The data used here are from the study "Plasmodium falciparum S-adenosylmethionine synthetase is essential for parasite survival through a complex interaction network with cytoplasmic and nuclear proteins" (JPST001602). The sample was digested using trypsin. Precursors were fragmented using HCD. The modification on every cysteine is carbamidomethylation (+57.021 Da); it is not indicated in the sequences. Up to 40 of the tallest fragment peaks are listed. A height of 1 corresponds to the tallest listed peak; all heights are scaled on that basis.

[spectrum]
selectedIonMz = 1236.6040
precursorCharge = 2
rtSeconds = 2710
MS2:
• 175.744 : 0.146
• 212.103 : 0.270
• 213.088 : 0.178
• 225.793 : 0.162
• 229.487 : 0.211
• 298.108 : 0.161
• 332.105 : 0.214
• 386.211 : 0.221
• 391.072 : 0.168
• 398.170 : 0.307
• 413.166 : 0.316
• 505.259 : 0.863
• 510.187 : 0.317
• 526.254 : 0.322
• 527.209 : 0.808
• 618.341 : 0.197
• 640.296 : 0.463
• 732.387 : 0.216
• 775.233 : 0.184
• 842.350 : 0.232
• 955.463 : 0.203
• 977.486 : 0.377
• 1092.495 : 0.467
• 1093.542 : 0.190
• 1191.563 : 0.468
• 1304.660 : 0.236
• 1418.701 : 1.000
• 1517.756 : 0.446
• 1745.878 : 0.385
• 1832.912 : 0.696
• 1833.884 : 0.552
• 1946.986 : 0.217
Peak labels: b2 = 212.103 | internal PD = 213.088 | y3-H2O = 386.211 | b4 = 398.170 | internal PDAE = 413.166 | y4 = 505.259 | b5-NH3 = 510.187 | internal PDAEI = 526.254 | b5 = 527.209 | y5 = 618.341 | b6 = 640.296 | y6 = 732.387 | b8 = 842.350 | y8 = 977.486 | y9 = 1092.495 | y10 = 1191.563 | y11 = 1304.660 | y12 = 1418.701 | y13 = 1517.756 | y15 = 1745.878 | y16 = 1832.912
Suggested sequence: NPDAEISDLVNLVDNMNITQEK [99%]
PTMs: none
Calculated mass: 2471.1850 Da
Explained intensity: 78%
Bond coverage: 15 of 21
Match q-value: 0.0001
Order taken from the database: N1-P2, D3-A4, N15-M16, T19-K22